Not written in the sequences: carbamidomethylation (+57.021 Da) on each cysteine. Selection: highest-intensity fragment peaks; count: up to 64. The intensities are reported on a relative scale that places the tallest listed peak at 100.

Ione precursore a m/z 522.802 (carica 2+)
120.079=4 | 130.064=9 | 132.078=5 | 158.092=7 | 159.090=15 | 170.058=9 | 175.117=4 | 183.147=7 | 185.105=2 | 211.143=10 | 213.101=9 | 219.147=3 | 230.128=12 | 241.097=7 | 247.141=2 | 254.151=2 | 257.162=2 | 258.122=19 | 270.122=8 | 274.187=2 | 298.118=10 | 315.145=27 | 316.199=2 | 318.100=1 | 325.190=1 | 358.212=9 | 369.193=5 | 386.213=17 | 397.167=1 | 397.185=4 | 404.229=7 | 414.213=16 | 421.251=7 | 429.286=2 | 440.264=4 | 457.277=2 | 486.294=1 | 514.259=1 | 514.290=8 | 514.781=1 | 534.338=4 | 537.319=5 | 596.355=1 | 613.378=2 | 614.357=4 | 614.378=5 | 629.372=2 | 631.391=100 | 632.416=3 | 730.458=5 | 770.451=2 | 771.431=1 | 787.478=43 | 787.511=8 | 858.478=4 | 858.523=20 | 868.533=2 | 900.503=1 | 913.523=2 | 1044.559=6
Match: WAGVPIFVR
Certainty: 0.99
PTMs: none
Molecular formula: C52H77N13O10
Calculated monoisotopic mass: 1043.5916 Da
Matched intensity: 70%
Cleavages seen: 8 of 8
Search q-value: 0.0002
Precursor neutral mass: 1043.589 Da
Order not fixed by the main ion series: none
Ions assigned: 631.391: y5 | 787.478: y7 | 315.145: b3 | 858.523: y8 | 258.122: b2 | 414.213: b4 | 159.090: immonium W | 230.128: a2 | 211.143: int PI | 358.212: int PIF | 514.290: precursor-NH3 2+ | 158.092: y1-NH3 | 183.147: int PI-CO | 404.229: y3-NH3 | 421.251: y3 | 730.458: y6 | 614.357: y5-NH3 | 120.079: immonium F | 175.117: y1 | 534.338: y4 | 457.277: int VPIF | 257.162: y2-NH3 | 254.151: int GVP | 770.451: y7-NH3 | 316.199: y5 2+ | 274.187: y2

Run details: Conditions of this sample: organism: Mycobacterium bovis BCG; medium: Sauton medium; extract: SDS-PAGE gel band, in-gel trypsin digest. The digestion used trypsin. Instrument for these spectra: TripleTOF 5600.